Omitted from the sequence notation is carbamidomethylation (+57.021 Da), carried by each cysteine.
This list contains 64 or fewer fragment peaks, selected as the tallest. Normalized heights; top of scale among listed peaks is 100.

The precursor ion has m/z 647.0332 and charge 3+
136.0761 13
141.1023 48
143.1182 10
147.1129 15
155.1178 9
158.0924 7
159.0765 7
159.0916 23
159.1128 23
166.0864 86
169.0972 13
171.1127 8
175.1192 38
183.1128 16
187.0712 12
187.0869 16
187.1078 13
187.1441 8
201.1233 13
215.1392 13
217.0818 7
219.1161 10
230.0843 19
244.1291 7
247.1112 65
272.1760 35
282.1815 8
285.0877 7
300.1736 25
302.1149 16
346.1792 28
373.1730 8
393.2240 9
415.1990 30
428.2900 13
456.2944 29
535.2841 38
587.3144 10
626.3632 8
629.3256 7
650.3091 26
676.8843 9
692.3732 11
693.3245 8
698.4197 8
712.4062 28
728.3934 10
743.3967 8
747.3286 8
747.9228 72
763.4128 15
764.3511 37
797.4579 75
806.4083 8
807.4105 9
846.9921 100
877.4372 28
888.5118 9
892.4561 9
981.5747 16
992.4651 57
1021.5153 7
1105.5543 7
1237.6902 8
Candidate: no confident match

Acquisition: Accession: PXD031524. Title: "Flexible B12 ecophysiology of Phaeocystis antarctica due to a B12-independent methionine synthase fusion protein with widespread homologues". Sample organism: Phaeocystis antarctica. Cleavage enzyme: trypsin. The mass spectrometer was Q Exactive.